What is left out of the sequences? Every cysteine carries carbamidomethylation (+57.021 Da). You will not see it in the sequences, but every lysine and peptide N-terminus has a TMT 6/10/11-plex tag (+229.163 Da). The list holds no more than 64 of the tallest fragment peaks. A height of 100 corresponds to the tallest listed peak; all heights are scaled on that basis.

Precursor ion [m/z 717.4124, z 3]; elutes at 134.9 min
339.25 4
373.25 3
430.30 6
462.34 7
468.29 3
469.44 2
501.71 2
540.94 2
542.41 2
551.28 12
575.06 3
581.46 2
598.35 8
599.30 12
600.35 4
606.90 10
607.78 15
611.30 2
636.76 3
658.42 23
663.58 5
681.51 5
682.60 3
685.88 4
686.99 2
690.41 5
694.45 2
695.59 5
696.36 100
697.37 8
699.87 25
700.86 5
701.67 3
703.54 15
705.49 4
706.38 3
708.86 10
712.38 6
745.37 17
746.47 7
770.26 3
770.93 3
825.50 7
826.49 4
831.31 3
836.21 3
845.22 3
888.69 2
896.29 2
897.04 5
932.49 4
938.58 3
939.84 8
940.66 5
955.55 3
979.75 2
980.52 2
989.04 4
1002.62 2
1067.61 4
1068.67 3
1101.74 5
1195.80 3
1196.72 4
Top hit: SIPAM[Oxidation]PLQELILHSISR, probability 99%
Elemental formula: C93[13C]4H165N24[15N]O27S; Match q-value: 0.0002; Organism: Paratrimastix pyriformis; Observed mass: 2149.215 Da; Stretches of unproven order: S1-I2, P3-M5, P6-L7, S14-R17
Identified fragments:
430.30	b2
462.34	y4
599.30	y5
600.35	y5 13C
606.90	b9++
703.54	y12++
712.38	y6
745.37	b5
746.47	b5 13C
825.50	y7
826.49	y7 13C
938.58	y8
955.55	b7
1067.61	y9
1068.67	y9 13C

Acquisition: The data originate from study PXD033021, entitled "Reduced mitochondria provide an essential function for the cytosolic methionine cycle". The sample was obtained from Paratrimastix pyriformis. Sample details: material: cells; tmt channels: differential centrifugation subcellular fractions (LOPIT). The sample was digested using trypsin. Instrument: Orbitrap Fusion; fragmentation: CID. Expect fragment mass errors of up to 0.5 m/z.